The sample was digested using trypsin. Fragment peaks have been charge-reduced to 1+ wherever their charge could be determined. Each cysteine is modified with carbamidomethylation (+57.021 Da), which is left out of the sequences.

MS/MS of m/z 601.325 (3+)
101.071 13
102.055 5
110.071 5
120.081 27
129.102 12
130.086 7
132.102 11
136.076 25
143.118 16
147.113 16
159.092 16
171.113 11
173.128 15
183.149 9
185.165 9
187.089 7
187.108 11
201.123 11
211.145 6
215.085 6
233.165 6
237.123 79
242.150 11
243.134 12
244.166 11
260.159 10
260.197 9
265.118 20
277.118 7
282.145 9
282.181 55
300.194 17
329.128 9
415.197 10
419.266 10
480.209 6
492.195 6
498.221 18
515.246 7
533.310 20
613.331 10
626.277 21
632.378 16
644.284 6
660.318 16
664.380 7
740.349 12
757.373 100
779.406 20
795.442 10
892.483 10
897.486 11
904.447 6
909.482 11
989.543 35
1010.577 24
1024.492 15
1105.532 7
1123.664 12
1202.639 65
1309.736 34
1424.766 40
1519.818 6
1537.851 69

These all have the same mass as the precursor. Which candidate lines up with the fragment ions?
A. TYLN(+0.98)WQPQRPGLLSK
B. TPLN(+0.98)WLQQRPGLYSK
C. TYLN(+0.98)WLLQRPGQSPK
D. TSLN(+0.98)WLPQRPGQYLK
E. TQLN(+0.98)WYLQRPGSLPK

Answer: C

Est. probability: 0.98
Peak labels:
y1: 147.113
y2: 244.166
y6: 613.331
y8: 897.486
y9: 1010.577
y10: 1123.664
y11: 1309.736
y12: 1424.766
y13: 1537.851
b2: 265.118
y1-H2O: 129.102
y1-NH3: 130.086
a2: 237.123
int LN(+0.98)W: 415.197
immonium Q: 101.071
immonium Y: 136.076
immonium W: 159.092